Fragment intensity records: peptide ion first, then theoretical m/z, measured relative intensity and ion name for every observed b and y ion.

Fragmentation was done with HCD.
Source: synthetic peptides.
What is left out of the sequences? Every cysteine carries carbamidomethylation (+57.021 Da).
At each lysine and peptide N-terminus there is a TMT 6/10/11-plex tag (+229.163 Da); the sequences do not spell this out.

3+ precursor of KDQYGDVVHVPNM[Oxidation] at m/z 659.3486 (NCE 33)
166.05 7 y_1
280.10 23 y_2
294.22 1 b_1^2+
351.73 16 b_2^2+
377.15 85 y_3
415.76 2 b_3^2+
476.22 5 y_4
497.29 2 b_4^2+
583.32 63 b_6^2+
587.43 2 b_1
632.85 60 b_7^2+
682.38 100 b_8^2+
702.46 5 b_2
750.91 48 b_9^2+
800.45 8 b_10^2+
830.51 1 b_3
1165.63 7 b_6
1264.69 5 b_7
1363.76 11 b_8

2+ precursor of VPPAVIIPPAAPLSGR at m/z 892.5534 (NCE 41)
175.12 9 y_1
232.14 3 y_2
319.17 3 y_3
329.24 56 b_1
384.72 2 y_8^2+
426.29 4 b_2
433.25 4 y_9^2+
529.31 15 y_5
594.38 4 b_4
600.35 7 y_6
671.38 4 y_7
693.45 8 b_5
728.44 1 y_15^2+
768.44 13 y_8
806.53 5 b_6
865.49 100 y_9
919.62 2 b_7
978.57 20 y_10
1091.66 15 y_11
1190.73 6 y_12
1261.76 6 y_13
1358.82 12 y_14
1455.87 28 y_15

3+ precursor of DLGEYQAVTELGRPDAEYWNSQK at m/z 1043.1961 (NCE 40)
345.20 100 b_1
376.28 41 y_1
458.28 22 b_2
504.33 14 y_2
515.30 22 b_3
591.37 23 y_3
644.35 67 b_4
705.41 20 y_4
807.41 24 b_5
831.44 5 b_13^2+
840.42 2 y_12^2+
891.49 12 y_5
896.96 5 y_13^2+
935.47 29 b_6
937.48 18 b_15^2+
961.48 3 y_14^2+
1006.50 25 b_7
1012.01 2 y_15^2+
1037.52 9 b_17^2+
1054.55 10 y_6
1061.54 2 y_16^2+
1097.06 3 y_17^2+
1105.57 15 b_8
1119.05 3 b_18^2+
1161.09 2 y_18^2+
1183.59 3 y_7
1206.62 4 b_9
1242.62 3 y_19^2+
1254.63 9 y_8
1269.11 2 b_20^2+
1335.66 8 b_10
1369.66 2 y_9
1376.66 1 b_22^2+
1392.20 4 y_22^2+
1448.75 4 b_11
1466.71 9 y_10
1505.77 1 b_12

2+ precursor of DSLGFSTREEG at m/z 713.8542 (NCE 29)
205.08 4 y_2
334.12 5 y_3
345.20 93 b_1
432.23 28 b_2
490.23 6 y_4
545.31 25 b_3
547.30 51 b_8^2+
591.27 7 y_5
602.33 29 b_4
611.82 29 b_9^2+
676.34 100 b_10^2+
678.31 10 y_6
749.40 32 b_5
825.37 5 y_7
836.44 15 b_6
882.40 17 y_8
937.48 7 b_7
995.48 8 y_9
1082.51 37 y_10

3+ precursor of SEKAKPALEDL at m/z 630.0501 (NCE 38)
132.10 22 y_1
247.13 28 y_2
317.20 11 b_1
402.26 22 b_3^2+
437.77 11 b_4^2+
446.24 22 b_2
616.40 100 b_5^2+
657.35 39 y_6
664.93 6 b_6^2+
700.45 22 b_7^2+
721.95 22 y_9^2+
756.99 17 b_8^2+
786.47 11 y_10^2+
821.51 22 b_9^2+
874.54 6 b_4
879.02 17 b_10^2+
1014.60 6 y_7
1085.64 11 y_8

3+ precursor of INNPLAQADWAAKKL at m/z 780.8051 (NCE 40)
343.25 49 b_1
423.81 5 y_3^2+
457.30 43 b_2
459.33 11 y_4^2+
489.36 23 y_2
494.85 10 y_5^2+
571.34 100 b_3
587.89 43 y_6^2+
645.40 3 y_7^2+
668.39 11 b_4
680.92 5 y_8^2+
744.95 3 y_9^2+
780.47 43 y_10^2+
781.48 34 b_5
837.01 2 y_11^2+
846.62 9 y_3
852.51 19 b_6
885.54 6 y_12^2+
917.65 15 y_4
926.53 3 b_13^2+
980.57 8 b_7
988.69 11 y_5
999.58 3 y_14^2+
1051.61 3 b_8
1166.64 12 b_9
1174.77 8 y_6
1289.80 6 y_7
1360.84 5 y_8
1423.75 2 b_11
1488.89 2 y_9
1559.93 3 y_10